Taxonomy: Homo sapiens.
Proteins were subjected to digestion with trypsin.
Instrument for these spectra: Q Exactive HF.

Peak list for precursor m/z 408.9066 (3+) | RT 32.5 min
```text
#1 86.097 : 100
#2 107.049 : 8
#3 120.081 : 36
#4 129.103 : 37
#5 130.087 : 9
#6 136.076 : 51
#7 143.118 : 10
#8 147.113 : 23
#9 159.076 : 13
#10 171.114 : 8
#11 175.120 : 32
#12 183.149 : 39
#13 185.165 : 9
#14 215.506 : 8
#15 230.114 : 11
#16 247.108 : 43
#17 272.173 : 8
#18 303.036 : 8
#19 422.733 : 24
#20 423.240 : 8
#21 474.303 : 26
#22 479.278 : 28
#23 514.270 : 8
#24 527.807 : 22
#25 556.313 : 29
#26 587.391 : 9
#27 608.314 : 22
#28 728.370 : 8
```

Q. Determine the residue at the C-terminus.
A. R, that is, arginine.

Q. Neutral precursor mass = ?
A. It is 1223.698 Da, since (m/z − 1.00728) × 3 gives that value.

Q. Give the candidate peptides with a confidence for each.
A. LGPLVEQ(deam)GRVR (confidence 95%)

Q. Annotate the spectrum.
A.
ion	m/z
imm. L/I	86.097
a2	143.118
b2	171.114
y1	175.120
y7^2+	422.733
y8^2+	479.278
y9^2+	527.807
y10^2+	556.313
y6-NH3	728.370

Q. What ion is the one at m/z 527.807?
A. The annotation at m/z 527.807 is y9^2+, which stands for the last 9 residues (PLVEQGRVR), charge 2+.

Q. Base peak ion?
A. The signal at m/z 86.097 corresponds to imm. L/I, namely the immonium ion of leucine or isoleucine.